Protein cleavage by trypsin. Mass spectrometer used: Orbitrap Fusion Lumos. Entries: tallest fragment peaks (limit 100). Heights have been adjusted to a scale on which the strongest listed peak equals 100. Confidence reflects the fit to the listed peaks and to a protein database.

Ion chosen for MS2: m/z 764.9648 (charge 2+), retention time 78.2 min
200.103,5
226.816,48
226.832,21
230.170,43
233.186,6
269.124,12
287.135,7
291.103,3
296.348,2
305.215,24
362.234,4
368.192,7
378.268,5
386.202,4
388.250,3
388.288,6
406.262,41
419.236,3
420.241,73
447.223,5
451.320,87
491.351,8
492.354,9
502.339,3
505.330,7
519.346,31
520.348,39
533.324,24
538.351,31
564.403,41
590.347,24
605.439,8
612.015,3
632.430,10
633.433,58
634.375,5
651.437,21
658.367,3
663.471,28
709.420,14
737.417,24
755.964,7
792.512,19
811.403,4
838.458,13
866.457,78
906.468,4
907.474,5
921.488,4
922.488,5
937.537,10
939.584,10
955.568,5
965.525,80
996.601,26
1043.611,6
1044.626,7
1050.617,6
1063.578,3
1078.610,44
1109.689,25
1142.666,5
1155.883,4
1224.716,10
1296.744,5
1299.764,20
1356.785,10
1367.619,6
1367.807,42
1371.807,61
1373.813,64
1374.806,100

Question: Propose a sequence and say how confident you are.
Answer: [TMTpro]-DLGFEVIK[TMTpro]
Reliability: confident, 99%

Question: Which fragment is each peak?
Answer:
y1: 451.32
y2: 564.40
y3: 663.47
y4: 792.51
y5: 939.58
y6: 996.60
y7: 1109.69
b1: 420.24
b2: 533.32
b3: 590.35
b4: 737.42
b5: 866.46
b6: 965.53
b7: 1078.61
y4-NH3^2: 388.25
a2: 505.33
a4: 709.42
a5: 838.46
a6: 937.54
a7: 1050.62
p-H2O^2: 755.96
internal-LGFE: 447.22
tag ion: 305.22

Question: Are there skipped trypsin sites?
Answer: The peptide contains none.

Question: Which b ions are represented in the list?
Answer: b1, b2, b3, b4, b5, b6 and b7.

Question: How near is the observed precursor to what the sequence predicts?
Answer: The mass error is -0.5 ppm, as the calculated m/z is 764.9652.

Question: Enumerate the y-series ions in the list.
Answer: y1, y2, y3, y4, y5, y6 and y7.